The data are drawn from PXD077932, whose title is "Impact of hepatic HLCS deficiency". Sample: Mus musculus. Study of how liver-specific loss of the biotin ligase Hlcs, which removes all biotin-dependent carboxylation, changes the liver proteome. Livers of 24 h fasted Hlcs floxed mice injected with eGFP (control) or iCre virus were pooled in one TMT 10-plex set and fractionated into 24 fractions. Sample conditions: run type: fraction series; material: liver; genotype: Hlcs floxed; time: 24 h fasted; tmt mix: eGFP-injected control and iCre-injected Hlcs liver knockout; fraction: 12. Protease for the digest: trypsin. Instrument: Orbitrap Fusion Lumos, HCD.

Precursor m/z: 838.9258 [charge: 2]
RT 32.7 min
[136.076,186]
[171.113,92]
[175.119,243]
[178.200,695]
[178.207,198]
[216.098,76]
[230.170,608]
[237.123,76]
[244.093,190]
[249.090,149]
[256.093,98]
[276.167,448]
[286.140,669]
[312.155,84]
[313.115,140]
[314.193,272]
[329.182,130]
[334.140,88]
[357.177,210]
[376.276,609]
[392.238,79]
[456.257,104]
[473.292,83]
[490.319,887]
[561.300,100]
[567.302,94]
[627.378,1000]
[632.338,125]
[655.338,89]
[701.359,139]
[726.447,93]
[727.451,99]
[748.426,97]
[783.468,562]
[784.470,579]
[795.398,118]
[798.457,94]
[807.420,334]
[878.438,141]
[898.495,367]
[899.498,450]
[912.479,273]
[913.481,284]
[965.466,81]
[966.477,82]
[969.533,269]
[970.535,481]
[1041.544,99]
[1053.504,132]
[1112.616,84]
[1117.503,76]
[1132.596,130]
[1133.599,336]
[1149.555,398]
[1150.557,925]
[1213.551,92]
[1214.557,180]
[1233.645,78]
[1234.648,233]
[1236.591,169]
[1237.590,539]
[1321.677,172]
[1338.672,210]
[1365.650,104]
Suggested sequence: LGDASTYADGVHNK(tmt), confident
Error: +0.1 ppm
Intensity explained: 38%
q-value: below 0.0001
Protein's organism: Mus musculus
Measured neutral mass: 1675.837 Da
Interpreted peaks:
imm Y: 136.076
b2: 171.113
whole tag: 230.170
int GDA: 244.093
b3: 286.140
a4: 329.182
b4: 357.177
y1: 376.276
y2-NH3: 473.292
y2: 490.319
y3: 627.378
y4: 726.447
y5: 783.468
y6: 898.495
y7: 969.533
y8: 1132.596
y9: 1233.645